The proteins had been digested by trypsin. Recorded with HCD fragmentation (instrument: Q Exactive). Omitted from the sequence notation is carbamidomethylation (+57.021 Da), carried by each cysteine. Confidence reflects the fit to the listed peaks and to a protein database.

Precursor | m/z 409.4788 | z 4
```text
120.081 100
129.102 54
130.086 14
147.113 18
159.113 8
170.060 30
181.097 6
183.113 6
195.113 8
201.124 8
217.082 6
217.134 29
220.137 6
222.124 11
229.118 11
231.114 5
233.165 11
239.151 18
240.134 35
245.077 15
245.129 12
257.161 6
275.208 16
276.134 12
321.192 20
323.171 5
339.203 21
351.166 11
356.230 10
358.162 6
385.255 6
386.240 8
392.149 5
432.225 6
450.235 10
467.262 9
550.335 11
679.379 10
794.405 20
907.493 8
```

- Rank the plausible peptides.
  QKVQPFLDEFQKK
Conf.: 99%

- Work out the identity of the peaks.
  b2-H2O++ 120.081
y1-H2O+ 129.102
y1-NH3+ 130.086
y1+ 147.113
int. LD-CO 201.124
int. DE-CO 217.082
int. PF-CO 217.134
int. LD 229.118
b2-H2O+ 239.151
b2-NH3+ 240.134
int. DE 245.077
int. PF 245.129
b2+ 257.161
y2+ 275.208
int. FQ 276.134
b3-NH3+ 339.203
b3+ 356.230
int. LDE 358.162
y3-H2O+ 385.255
y3-NH3+ 386.240
int. DEF 392.149
b4-NH3+ 467.262
y4+ 550.335
y5+ 679.379
y6+ 794.405
y7+ 907.493

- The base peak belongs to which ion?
  The m/z 120.081 peak is b2-H2O++, meaning the first 2 residues (QK), charge 2+ after loss of water.

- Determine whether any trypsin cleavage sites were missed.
  The enzyme failed to cut after K2 and K12, giving a count of 2.

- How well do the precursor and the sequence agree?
  The theoretical m/z is 409.4780, which gives an error of +2.0 ppm.

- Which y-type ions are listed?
  y1, y2, y4, y5, y6 and y7.